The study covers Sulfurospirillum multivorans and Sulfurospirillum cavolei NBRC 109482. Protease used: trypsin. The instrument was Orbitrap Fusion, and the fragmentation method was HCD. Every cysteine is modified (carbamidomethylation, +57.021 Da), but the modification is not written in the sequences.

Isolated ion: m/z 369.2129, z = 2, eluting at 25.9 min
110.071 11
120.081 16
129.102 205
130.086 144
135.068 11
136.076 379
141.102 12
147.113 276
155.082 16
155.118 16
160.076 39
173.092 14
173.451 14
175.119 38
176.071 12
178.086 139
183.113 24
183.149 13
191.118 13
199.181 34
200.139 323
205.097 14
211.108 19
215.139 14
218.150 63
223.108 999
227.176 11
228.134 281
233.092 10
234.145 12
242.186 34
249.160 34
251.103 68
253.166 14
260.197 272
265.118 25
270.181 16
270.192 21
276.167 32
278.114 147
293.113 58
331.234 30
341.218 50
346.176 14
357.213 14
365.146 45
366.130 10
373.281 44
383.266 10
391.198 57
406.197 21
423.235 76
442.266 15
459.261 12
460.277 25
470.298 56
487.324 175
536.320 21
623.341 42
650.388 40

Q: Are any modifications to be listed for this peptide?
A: The answer is no.

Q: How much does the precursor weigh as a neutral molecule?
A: The value is 736.411 Da, the product of (m/z − 1.00728) and 2.

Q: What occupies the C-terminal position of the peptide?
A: It is lysine (K).

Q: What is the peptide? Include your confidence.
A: GFSVSIK (fairly high, 95%)

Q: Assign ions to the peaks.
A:
| m/z | ion |
|---|---|
| 147.113 | y1 |
| 260.197 | y2 |
| 205.097 | b2 |
| 391.198 | b4 |
| 129.102 | y1-H2O |
| 130.086 | y1-NH3 |
| 242.186 | y2-H2O |
| 215.139 | y4-NH3++ |
| 120.081 | imm F |